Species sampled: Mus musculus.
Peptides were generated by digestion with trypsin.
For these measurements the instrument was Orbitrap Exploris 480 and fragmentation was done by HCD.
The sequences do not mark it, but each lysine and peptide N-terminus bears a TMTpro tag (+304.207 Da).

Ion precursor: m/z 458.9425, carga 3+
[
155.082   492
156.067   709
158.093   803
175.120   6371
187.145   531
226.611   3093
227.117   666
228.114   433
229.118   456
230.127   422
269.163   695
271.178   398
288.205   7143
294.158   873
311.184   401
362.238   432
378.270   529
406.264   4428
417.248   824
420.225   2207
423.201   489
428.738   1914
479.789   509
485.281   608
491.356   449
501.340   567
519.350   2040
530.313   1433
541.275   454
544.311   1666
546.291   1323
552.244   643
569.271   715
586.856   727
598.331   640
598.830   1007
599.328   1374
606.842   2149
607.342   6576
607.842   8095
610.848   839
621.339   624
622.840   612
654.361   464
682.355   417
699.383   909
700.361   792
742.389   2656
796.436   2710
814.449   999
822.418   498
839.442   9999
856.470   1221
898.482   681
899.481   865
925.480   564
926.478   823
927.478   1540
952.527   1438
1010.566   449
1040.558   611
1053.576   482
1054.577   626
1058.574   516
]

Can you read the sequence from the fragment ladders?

The precursor m/z of 458.9425 at charge 3+ translates to a neutral mass of 1373.806 Da.

From the C-terminus, the y series, with water plus one proton (19.018) as its origin:
y1 175.120: +156.102 = R
y2 288.205: +113.085 = L/I
y3 417.248: +129.043 = E
y4 546.291: +129.043 = E
y? 856.470: +310.179 = an unread stretch
Beyond the last y ion, up to the whole peptide (MH+): 518.34 = a gap that fits L/I + T, after taking off the terminal +304.21 (order open)

Start at 1.007 (a proton) and follow the b series from the N-terminus:
b1 406.264: +405.257 = T with the terminal +304.21
b2 519.350: +113.086 = L/I

These singly charged ions give only part of the sequence: TL[310.179]EELR. Leu and Ile weigh the same, so both are written L.

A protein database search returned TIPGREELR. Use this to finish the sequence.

310.179: PGR, 310.175 by calculation
Whole peptide: calculated 1373.795 Da, measured 1373.806.

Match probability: 0.99
Peak assignments: 839.442 is y_7-NH3+ | 288.205 is y_2+ | 175.120 is y_1+ | 406.264 is b_1+ | 742.389 is y_6-NH3+ | 420.225 is y_7-NH3++ | 519.350 is b_2+ | 428.738 is y_7++ | 544.311 is b_7++ | 952.527 is y_8-NH3+ | 546.291 is y_4+ | 856.470 is y_7+ | 417.248 is y_3+ | 158.093 is y_1-NH3+ | 569.271 is internal PGREE | 485.281 is y_8++ | 501.340 is b_2-H2O+ | 378.270 is a_1+ | 479.789 is b_6++ | 155.082 is internal PG | 491.356 is a_2+ | 682.355 is internal PGREEL | 311.184 is internal PGR | 271.178 is y_2-NH3+